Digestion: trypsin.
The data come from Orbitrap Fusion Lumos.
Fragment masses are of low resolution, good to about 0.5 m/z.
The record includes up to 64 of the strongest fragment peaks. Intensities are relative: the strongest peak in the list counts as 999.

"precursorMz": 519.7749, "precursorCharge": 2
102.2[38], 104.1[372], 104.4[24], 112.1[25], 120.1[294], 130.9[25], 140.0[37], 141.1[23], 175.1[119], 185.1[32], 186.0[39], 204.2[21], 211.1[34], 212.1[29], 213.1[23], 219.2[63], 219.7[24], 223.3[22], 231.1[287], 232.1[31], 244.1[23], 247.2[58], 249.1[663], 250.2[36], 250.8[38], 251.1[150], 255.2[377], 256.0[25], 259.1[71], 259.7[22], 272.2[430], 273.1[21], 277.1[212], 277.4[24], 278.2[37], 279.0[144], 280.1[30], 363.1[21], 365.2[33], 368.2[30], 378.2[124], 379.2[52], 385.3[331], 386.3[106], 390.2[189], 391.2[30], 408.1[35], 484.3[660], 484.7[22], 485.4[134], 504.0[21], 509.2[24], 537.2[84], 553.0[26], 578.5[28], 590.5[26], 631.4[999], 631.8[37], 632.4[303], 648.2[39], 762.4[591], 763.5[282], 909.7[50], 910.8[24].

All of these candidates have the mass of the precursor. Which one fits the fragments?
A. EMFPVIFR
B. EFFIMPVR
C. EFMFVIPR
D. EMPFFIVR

C, which is EFMFVIPR.

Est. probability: 99%
Explained peaks: Imm-M (104.1), Imm-F (120.1), y1 (175.1), a2 (249.1), y2-NH3 (255.2), b2-H2O (259.1), y2 (272.2), b2 (277.1), y3-NH3 (368.2), y3 (385.3), y3 M+1 (386.3), b3-H2O (390.2), b3 (408.1), y4 (484.3), b4-H2O (537.2), y5 (631.4), y6 (762.4), y6 M+1 (763.5)